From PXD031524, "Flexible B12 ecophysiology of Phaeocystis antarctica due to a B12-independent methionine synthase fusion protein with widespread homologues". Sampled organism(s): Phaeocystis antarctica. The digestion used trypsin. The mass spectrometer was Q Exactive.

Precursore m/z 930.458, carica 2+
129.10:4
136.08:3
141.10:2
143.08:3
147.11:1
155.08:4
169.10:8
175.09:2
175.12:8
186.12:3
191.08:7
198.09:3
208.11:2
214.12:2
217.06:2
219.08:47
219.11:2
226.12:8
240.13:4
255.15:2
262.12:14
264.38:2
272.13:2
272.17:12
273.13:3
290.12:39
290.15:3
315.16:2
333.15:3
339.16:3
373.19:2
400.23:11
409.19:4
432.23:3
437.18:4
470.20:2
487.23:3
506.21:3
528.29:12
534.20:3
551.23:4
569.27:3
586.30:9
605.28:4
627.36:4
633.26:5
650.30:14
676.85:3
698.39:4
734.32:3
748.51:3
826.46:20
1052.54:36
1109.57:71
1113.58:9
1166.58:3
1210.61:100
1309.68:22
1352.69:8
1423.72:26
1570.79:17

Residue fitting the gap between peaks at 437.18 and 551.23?
It works out to 114.05, which fits asparagine (N) (residue mass 114.04).

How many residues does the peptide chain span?
The peptide has 19 residues.

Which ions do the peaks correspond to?
175.12: y1
272.17: y2
400.23: y4
528.29: y5
627.36: y6
698.39: y7
826.46: y9
1052.54: y11
1109.57: y12
1210.61: y13
1309.68: y14
1423.72: y15
1570.79: y16
219.08: b2
290.12: b3
437.18: b4
551.23: b5
650.30: b6
255.15: y2-NH3
155.08: b2-CH4SO
226.12: b3-CH4SO
373.19: b4-CH4SO
487.23: b5-CH4SO
534.20: b5-NH3
586.30: b6-CH4SO
633.26: b6-NH3
734.32: b7-NH3
191.08: a2
262.12: a3
409.19: a4
141.10: internal AP-CO
143.08: internal AA
169.10: internal AP
186.12: internal NV-CO
214.12: internal NV
219.11: internal AF
290.15: internal AAF
315.16: internal NVT
333.15: internal AFN

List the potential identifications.
1) M(+15.99)AAFNVTGPEGAAVQGAPR, probability 99%

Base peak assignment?
mz=1210.61; ion=y13; description=the last 13 residues (TGPEGAAVQGAPR), charge 1+

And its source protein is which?
CSD domain-containing protein (PANT1444_LOCUS17702, A0A7S0HXI1), residues 99 to 117.

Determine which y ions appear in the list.
y1, y2, y4, y5, y6, y7, y9, y11, y12, y13, y14, y15 and y16.